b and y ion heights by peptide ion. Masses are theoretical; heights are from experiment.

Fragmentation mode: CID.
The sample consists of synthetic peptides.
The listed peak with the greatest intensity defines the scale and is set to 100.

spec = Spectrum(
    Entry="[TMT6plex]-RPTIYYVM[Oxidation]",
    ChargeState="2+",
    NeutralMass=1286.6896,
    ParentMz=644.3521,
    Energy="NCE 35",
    masses=np.array([265.122,386.271,430.763,512.295,561.829,697.456,860.519,1023.582,1122.651]),
    heights=np.array([7,4,7,57,100,4,7,18,18]),
    annotation=["y2","b1","b5²⁺","b6²⁺","b7²⁺","b4","b5","b6","b7"]
)

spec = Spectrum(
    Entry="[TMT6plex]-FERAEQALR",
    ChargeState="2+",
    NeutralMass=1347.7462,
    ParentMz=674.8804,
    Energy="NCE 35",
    masses=np.array([288.203,359.240,377.239,422.243,431.735,486.765,487.299,495.764,506.281,531.282,587.825,616.341,662.382,687.378,733.419,843.480,862.462,972.522,990.521,1061.558,1174.642]),
    heights=np.array([4,9,17,26,13,9,83,17,61,35,100,13,17,43,9,43,74,4,13,17,96]),
    annotation=["y2","y3","b1","y7²⁺","b5²⁺","y8²⁺","y4","b6²⁺","b2","b7²⁺","b8²⁺","y5","b3","y6","b4","y7","b5","y8","b6","b7","b8"]
)

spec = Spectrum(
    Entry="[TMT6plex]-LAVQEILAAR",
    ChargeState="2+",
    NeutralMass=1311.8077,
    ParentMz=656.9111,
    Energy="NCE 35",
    masses=np.array([246.156,317.193,343.254,414.291,430.277,485.788,513.360,543.361,641.418,672.404,770.461,800.462,883.545,899.531,970.568,996.629,1067.666,1138.703]),
    heights=np.array([1,4,47,53,11,8,36,68,26,13,99,45,57,47,100,42,30,23]),
    annotation=["y2","y3","b1","b2","y4","y9²⁺","b3","y5","b4","y6","b5","y7","b6","y8","y9","b7","b8","b9"]
)

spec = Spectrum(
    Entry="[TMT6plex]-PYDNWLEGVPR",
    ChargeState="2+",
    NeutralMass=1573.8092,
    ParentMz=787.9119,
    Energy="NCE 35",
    masses=np.array([272.172,428.262,490.286,543.272,557.304,605.313,670.388,719.356,856.468,905.435,970.510,1018.520,1085.537,1147.562,1204.584,1248.601,1303.652,1400.705]),
    heights=np.array([5,36,18,2,4,93,6,9,13,15,100,11,20,28,12,5,19,12]),
    annotation=["y2","y4","b2","y9²⁺","y5","b3","y6","b4","y7","b5","y8","b6","y9","b7","b8","y10","b9","b10"]
)

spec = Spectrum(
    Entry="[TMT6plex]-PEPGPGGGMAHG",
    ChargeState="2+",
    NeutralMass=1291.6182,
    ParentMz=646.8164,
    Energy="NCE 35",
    masses=np.array([213.098,284.135,342.150,370.661,415.176,456.266,472.197,483.709,529.219,553.318,586.240,609.300,610.340,683.293,740.314,764.414,821.435,837.367,878.457,1009.497,1080.535]),
    heights=np.array([9,6,2,3,2,29,3,1,6,3,6,100,19,3,1,4,3,17,10,13,53]),
    annotation=["y2","y3","y8²⁺","y9²⁺","y4","b2","y5","y11²⁺","y6","b3","y7","b11²⁺","b4","y8","y9","b6","b7","y10","b8","b9","b10"]
)

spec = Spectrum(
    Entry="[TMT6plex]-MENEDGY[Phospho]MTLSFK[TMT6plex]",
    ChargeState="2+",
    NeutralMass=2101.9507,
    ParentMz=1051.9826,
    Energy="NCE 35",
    masses=np.array([361.211,376.276,490.253,523.344,604.296,610.376,685.817,723.460,733.339,750.338,807.360,824.508,848.366,871.881,905.387,955.548,1148.417,1198.578,1255.599,1279.457,1370.626,1380.505,1493.589,1499.669,1580.621,1613.712,1727.690,1742.755]),
    heights=np.array([6,20,14,16,11,26,1,11,19,5,5,13,100,5,11,12,7,3,61,6,10,2,5,1,1,7,3,2]),
    annotation=["b1","y1","b2","y2","b3","y3","y9²⁺","y4","b4","y10²⁺","y11²⁺","y5","b5","y12²⁺","b6","y6","b7","y7","y8","b8","y9","b9","b10","y10","b11","y11","b12","y12"]
)

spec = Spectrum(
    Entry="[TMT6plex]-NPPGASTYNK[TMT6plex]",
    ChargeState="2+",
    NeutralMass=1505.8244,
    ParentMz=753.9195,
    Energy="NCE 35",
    masses=np.array([344.213,376.276,421.234,441.266,456.753,490.319,533.790,582.317,595.340,653.382,666.377,841.462,854.457,912.499,969.520,1017.520,1066.573,1131.563,1163.626]),
    heights=np.array([39,10,1,8,6,7,9,100,2,5,3,5,2,3,8,4,11,4,60]),
    annotation=["b1","y1","y5²⁺","b2","y6²⁺","y2","y8²⁺","y9²⁺","b4","y3","b5","y5","b7","y6","y7","b8","y8","b9","y9"]
)

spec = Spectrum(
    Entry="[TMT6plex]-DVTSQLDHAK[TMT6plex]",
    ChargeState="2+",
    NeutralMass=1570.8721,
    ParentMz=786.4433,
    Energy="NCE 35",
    masses=np.array([345.197,376.276,444.266,447.313,470.774,514.290,545.313,563.291,564.814,584.372,598.809,614.348,632.345,699.399,760.404,812.483,873.488,940.541,988.515,1027.573,1125.574,1128.621,1196.611,1227.689]),
    heights=np.array([15,24,10,16,1,2,12,2,4,95,2,15,7,19,14,11,10,4,100,13,14,13,10,10]),
    annotation=["b1","y1","b2","y2","y6²⁺","y7²⁺","b3","b8²⁺","y8²⁺","y3","b9²⁺","y9²⁺","b4","y4","b5","y5","b6","y6","b7","y7","b8","y8","b9","y9"]
)

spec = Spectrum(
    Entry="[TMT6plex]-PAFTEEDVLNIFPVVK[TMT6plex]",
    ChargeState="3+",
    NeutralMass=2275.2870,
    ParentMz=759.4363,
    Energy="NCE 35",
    masses=np.array([336.236,376.276,398.260,409.771,475.344,523.334,574.413,579.876,629.410,646.376,671.465,686.924,751.445,815.966,818.534,866.490,904.461,931.618,940.024,1019.488,1045.661,1118.557,1158.745,1231.641,1345.684,1458.768,1605.836]),
    heights=np.array([13,22,1,14,10,2,4,3,4,3,100,4,12,1,47,2,2,4,2,5,3,8,2,3,3,5,3]),
    annotation=["y4²⁺","y1","b2","y5²⁺","y2","y7²⁺","y3","y8²⁺","y9²⁺","b4","y4","y10²⁺","y11²⁺","y12²⁺","y5","y13²⁺","b6","y6","y14²⁺","b7","y7","b8","y8","b9","b10","b11","b12"]
)